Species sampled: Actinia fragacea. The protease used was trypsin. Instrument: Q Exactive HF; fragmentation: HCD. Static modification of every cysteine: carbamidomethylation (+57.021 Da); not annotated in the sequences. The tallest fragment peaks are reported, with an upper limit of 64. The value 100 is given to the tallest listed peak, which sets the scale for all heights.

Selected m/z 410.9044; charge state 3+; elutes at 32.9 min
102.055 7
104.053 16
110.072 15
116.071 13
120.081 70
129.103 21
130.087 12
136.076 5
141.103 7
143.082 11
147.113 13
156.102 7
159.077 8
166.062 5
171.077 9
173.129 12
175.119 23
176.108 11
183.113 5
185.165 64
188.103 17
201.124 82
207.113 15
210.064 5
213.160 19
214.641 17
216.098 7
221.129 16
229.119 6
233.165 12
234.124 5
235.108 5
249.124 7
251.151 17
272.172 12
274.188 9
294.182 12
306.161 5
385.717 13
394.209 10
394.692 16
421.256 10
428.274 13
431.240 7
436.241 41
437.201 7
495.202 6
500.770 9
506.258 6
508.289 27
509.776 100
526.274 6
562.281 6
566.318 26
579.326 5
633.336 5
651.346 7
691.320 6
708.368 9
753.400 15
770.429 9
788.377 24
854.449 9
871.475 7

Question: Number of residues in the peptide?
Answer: A total of 11 residues.

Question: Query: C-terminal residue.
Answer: R = arginine.

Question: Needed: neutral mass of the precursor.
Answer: 1229.691 Da, which is the difference m/z − 1.00728 multiplied by 3.

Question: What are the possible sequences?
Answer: VLFTGGLDRPR (0.99)

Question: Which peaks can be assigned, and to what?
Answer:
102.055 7 ?
104.053 16 ?
110.072 15 ?
116.071 13 ?
120.081 70 imm. F
129.103 21 ?
130.087 12 ?
136.076 5 ?
141.103 7 ?
143.082 11 ?
147.113 13 ?
156.102 7 ?
159.077 8 int TG
166.062 5 ?
171.077 9 ?
173.129 12 ?
175.119 23 y1
176.108 11 ?
183.113 5 ?
185.165 64 a2
188.103 17 ?
201.124 82 int LD-CO
207.113 15 ?
210.064 5 ?
213.160 19 b2
214.641 17 y3(2+)
216.098 7 int TGG
221.129 16 int FT-CO
229.119 6 int LD
233.165 12 ?
234.124 5 ?
235.108 5 ?
249.124 7 int FT
251.151 17 ?
272.172 12 y2
274.188 9 ?
294.182 12 ?
306.161 5 ?
385.717 13 y7(2+)
394.209 10 ?
394.692 16 ?
421.256 10 ?
428.274 13 y3
431.240 7 ?
436.241 41 y8(2+)
437.201 7 ?
495.202 6 ?
500.770 9 y9-H2O(2+)
506.258 6 ?
508.289 27 ?
509.776 100 y9(2+)
526.274 6 y4-NH3
562.281 6 ?
566.318 26 y10(2+)
579.326 5 ?
633.336 5 ?
651.346 7 ?
691.320 6 ?
708.368 9 ?
753.400 15 y7-NH3
770.429 9 y7
788.377 24 ?
854.449 9 y8-NH3
871.475 7 y8

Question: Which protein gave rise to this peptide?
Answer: Sortilin-related receptor (LOC116293375, A0A6P8HVN8, Actinia tenebrosa), residues 856 to 866.

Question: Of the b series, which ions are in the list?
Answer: b2.

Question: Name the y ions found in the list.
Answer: y1, y2, y3, y7, y8, y9 and y10.